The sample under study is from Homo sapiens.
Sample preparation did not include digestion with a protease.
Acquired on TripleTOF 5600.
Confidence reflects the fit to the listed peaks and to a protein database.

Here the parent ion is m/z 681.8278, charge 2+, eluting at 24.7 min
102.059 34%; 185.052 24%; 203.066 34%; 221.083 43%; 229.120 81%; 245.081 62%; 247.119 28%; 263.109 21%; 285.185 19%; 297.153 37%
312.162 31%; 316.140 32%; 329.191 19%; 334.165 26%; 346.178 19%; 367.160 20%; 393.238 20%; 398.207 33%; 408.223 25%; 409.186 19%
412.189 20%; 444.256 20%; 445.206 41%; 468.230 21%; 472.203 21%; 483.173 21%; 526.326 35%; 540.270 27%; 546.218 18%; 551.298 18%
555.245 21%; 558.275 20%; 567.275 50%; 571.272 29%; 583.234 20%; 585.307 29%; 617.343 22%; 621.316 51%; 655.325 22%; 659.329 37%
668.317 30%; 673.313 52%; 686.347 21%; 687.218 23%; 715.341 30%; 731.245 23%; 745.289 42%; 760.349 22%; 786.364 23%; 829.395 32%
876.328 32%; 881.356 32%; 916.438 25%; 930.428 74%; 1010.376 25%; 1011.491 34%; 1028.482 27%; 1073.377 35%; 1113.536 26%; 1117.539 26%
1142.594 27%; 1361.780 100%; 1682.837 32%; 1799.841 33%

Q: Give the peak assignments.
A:
- 102.059: E immonium
- 203.066: y2-H2O
- 221.083: y2
- 229.120: b2
- 329.191: internal-AGVT
- 334.165: y3
- 445.206: internal-VTDE
- 468.230: b5-H2O
- 567.275: b6-H2O
- 585.307: b6
- 659.329: y6-H2O
- 668.317: b7-H2O
- 673.313: p-NH3^2+
- 686.347: b7
- 760.349: y7-H2O
- 916.438: y9-H2O
- 930.428: b9
- 1011.491: b10-H2O
- 1142.594: b11

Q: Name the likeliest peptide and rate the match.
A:
1. LDEAGVTDEVLDS (confidence 90%)